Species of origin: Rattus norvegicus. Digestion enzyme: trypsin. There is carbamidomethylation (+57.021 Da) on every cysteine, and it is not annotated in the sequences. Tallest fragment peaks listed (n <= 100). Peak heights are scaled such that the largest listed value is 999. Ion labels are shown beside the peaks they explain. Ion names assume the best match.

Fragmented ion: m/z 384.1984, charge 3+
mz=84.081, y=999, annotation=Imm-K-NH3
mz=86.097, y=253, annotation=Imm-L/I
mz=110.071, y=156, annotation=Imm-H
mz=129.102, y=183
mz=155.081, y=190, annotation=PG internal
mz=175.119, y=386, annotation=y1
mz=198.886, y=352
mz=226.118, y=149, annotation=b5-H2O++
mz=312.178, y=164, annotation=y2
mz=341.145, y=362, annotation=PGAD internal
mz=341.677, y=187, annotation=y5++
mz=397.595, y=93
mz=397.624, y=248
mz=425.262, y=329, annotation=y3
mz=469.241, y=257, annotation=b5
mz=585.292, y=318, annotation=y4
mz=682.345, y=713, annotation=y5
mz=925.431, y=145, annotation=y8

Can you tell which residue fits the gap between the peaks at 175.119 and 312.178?
The match is histidine (H): gap 137.059, residue mass 137.059.

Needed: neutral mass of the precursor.
Neutral mass: 1149.573 Da; formula: (m/z − 1.00728) × 3.

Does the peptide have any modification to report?
No reportable modification.

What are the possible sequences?
KPGADPCLHR
Conf.: confident, 99%